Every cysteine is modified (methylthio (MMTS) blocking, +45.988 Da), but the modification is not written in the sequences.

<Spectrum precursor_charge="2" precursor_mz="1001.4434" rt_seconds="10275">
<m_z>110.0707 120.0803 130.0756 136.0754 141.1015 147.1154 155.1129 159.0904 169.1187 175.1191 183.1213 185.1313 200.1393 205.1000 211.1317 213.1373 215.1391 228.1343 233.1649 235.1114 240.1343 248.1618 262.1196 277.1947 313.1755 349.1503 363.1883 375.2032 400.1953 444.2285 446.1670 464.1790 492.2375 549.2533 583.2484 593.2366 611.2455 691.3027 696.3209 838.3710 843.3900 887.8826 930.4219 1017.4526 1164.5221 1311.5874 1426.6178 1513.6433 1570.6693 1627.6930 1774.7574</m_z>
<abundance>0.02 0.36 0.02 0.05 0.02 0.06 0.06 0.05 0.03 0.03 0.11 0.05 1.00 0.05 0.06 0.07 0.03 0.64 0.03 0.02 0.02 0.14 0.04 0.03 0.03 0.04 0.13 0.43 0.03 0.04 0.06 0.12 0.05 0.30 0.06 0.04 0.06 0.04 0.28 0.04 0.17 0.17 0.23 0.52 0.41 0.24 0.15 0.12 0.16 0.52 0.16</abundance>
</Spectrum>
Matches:
1. NLFGGSDFFSSFFGEDTK 99%
Formula: C93H124N20O30
Calculated monoisotopic mass: 2000.8792 Da
Precursor error: -3.5 ppm
Intensity explained: 84%
Bond coverage: 15 of 17
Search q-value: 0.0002
Source protein: Aspartyl protease inhibitor (HPBE_LOCUS8003, A0A183FL91)
Position in protein: 180-197
Taxon: Heligmosomoides polygyrus
Specificity: one end was not made by the enzyme
Fragment matches: 120.0803 imm(F) | 147.1154 y1 | 200.1393 a2 | 228.1343 b2 | 248.1618 y2 | 262.1196 int FGG | 349.1503 int FGGS | 363.1883 y3 | 375.2032 b3 | 549.2533 y5 | 691.3027 b7 | 696.3209 y6 | 838.3710 b8 | 843.3900 y7 | 887.8826 y16 2+ | 930.4219 y8 | 1017.4526 y9 | 1164.5221 y10 | 1311.5874 y11 | 1426.6178 y12 | 1513.6433 y13 | 1570.6693 y14 | 1627.6930 y15 | 1774.7574 y16

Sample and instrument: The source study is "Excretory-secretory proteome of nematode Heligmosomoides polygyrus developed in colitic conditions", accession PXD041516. The specimen is from Heligmosomoides polygyrus bakeri. Sample details: material: excretory-secretory products; time: L4 stage (6 days post infection). The peptides come from proteins digested with trypsin. Acquisition was done on LTQ Orbitrap Elite.